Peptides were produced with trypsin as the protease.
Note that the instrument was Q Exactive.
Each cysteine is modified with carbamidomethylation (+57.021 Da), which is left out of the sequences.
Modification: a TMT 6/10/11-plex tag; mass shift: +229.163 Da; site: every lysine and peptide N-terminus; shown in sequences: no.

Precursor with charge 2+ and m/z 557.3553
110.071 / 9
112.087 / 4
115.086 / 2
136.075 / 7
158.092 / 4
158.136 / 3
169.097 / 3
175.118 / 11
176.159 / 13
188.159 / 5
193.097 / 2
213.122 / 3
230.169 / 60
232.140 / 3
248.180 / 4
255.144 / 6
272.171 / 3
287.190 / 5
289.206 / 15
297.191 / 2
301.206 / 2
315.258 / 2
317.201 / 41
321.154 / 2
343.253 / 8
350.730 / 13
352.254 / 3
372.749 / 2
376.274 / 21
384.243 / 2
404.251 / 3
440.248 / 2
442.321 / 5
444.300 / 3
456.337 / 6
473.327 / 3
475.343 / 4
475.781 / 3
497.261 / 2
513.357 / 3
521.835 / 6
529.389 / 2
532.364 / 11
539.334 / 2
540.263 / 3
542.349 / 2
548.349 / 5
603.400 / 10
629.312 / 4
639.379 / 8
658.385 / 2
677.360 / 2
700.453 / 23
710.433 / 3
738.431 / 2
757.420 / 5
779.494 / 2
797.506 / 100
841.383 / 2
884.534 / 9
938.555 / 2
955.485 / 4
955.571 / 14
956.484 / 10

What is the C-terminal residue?
It is lysine (K).

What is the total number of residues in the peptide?
Peptide length = 7 residues.

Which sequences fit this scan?
SPPAGVK
Match confidence: confident, 98%
Close rivals: nothing close

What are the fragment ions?
y1 376.274
y2 475.343
y3 532.364
y4 603.400
y5 700.453
y5 2+ 350.730
y6 797.506
b1 317.201
b6 738.431
a1 289.206
a6 710.433
parent-H2O 2+ 548.349
int. PA 169.097
intact tag 230.169